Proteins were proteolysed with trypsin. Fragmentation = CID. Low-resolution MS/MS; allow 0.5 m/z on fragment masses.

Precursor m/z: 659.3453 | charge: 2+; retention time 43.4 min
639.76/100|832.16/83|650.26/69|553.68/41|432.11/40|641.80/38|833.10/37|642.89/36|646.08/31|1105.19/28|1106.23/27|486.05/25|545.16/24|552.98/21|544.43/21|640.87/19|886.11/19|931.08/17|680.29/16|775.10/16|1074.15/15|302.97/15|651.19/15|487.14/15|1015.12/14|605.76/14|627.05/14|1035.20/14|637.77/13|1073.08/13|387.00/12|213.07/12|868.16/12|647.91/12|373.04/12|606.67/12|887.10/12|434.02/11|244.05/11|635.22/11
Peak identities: b2 = 213.07, y2 = 302.97, b4 = 387.00, y3 = 432.11, b5 = 486.05, y4 = 545.16, y10++ = 553.68, y5 = 646.08, p-H2O++ = 650.26, y6 = 775.10, y7 = 832.16, y7 iso1 = 833.10, b9-H2O = 868.16, b9 = 886.11, b9 iso1 = 887.10, y8 = 931.08, b10 = 1015.12, y10 = 1105.19
Leading candidate: VIACVGETLEQR (0.99)
Calculated mass: 1316.6758 Da | Share of listed intensity explained: 52% | Order not shown by the fragments: V1-I2, A3-C4, Q11-R12